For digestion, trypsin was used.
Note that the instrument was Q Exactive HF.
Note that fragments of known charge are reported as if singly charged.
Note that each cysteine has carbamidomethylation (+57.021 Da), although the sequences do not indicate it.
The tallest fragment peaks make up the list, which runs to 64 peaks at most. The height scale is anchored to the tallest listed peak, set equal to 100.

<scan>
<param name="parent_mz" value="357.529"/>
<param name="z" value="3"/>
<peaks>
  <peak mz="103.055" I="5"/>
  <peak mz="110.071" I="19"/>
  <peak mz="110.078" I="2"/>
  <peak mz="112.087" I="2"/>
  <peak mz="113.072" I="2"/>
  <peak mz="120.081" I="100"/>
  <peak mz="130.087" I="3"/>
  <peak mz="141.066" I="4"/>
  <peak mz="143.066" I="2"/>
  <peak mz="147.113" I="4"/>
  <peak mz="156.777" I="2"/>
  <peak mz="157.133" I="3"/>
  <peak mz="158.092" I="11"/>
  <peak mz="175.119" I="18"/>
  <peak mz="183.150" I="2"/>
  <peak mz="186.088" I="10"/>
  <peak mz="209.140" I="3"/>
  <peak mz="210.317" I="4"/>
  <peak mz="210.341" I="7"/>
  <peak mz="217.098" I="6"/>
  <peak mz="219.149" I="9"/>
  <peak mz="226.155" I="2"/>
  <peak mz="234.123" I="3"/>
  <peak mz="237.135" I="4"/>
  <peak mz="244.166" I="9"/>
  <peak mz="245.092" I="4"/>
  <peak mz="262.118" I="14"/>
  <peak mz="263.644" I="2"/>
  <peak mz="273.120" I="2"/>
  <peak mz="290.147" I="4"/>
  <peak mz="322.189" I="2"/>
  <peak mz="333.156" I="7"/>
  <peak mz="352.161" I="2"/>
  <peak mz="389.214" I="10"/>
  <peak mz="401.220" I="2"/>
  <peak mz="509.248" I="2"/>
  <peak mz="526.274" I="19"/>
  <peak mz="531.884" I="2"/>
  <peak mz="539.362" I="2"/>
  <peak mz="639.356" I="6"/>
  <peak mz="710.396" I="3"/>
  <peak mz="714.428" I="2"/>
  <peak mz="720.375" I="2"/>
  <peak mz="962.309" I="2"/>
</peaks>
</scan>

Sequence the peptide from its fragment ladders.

The precursor at m/z 357.529, charge 3+, has a neutral mass of 1069.565 Da.

From a start of water plus a proton (19.018), the y ions read from the C-terminal end:
y1 175.119: +156.101 = R
y2 290.147: +115.028 = D
y3 389.214: +99.067 = V
y4 526.274: +137.060 = H
y5 639.356: +113.082 = L/I
y6 710.396: +71.040 = A
End of the y ladder to MH+: 360.18 = a stretch that the mass alone does not identify

These singly charged ions give only part of the sequence: {360.18}ALHVDR. Any L could be I.

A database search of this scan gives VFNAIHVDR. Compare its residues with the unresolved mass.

360.18: VFN, 360.180 by calculation
Peptide mass: 1069.567 Da (calculated).

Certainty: 0.99
Explained peaks: imm F (120.081), y(4) (526.274), imm H (110.071), y(1) (175.119), internal FN (262.118), y(1)-NH3 (158.092), y(3) (389.214), internal NA (186.088), a(2) (219.149), internal FNA (333.156), y(5) (639.356), internal HV (237.135), y(2) (290.147), internal FN-CO (234.123), internal HV-CO (209.140), y(6) (710.396), y(4)-NH3 (509.248), y(4)^2 (263.644), internal HVD (352.161), y(2)-NH3 (273.120), imm R-NH3 (112.087), internal AIH (322.189)